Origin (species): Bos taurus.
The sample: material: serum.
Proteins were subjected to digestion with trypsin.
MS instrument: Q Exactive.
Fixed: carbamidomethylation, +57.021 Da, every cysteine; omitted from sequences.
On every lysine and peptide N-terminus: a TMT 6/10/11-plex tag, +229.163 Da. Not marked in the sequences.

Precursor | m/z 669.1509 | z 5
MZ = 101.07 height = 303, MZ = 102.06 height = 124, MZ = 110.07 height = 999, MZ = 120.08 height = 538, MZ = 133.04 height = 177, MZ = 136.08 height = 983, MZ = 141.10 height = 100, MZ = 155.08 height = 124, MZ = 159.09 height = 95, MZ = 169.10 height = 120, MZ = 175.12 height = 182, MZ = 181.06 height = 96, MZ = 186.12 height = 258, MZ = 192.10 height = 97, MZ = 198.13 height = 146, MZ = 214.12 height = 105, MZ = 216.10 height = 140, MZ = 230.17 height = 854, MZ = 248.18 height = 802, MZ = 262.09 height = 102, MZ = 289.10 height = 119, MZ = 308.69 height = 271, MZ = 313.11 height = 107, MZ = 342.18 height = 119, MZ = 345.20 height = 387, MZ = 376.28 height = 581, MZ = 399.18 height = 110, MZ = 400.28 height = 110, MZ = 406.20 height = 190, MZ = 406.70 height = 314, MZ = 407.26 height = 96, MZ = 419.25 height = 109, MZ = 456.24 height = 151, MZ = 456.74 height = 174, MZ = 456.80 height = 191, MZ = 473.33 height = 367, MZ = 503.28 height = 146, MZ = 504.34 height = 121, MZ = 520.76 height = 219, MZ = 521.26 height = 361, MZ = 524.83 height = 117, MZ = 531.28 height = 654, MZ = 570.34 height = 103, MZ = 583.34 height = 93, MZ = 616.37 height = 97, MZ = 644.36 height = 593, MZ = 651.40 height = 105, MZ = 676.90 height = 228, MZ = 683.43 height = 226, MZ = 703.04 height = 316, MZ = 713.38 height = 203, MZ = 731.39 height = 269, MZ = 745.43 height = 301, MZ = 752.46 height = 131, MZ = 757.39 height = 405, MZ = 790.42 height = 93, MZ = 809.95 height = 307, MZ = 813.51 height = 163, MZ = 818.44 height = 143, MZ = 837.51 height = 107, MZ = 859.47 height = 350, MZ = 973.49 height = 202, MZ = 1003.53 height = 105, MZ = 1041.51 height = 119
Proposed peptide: DWLSQNVYTCQVEHNKETFQK, almost certain
Elemental formula: C140[13C]12H232N35[15N]3O44S
Calculated monoisotopic mass: 3340.7119 Da
Precursor mass error: +1.9 ppm
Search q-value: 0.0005
Observed mass: 3340.718 Da
Residues whose order the peaks leave open: Q5-N6, C10-V12, N15-E17
Fragment matches:
- 110.07: imm H
- 136.08: imm Y
- 230.17: whole tag
- 531.28: b2
- 644.36: b3
- 376.28: y1
- 120.08: imm F
- 757.39: y14+++
- 345.20: b1
- 703.04: y13+++
- 809.95: y9++
- 101.07: imm Q
- 745.43: y8++
- 731.39: b4
- 186.12: NV-CO internal
- 676.90: y7++
- 713.38: b4-H2O
- 973.49: b6
- 133.04: imm C(cam)
- 503.28: a2
- 216.10: SQ internal
- 752.46: y4
- 102.06: imm E
- 504.34: y2
- 289.10: CQ internal
- 342.18: QNV internal
- 214.12: NV internal
- 651.40: y3
- 1003.53: y12++
- 262.09: TC internal
- 616.37: a3
- 159.09: imm W
- 790.42: y15+++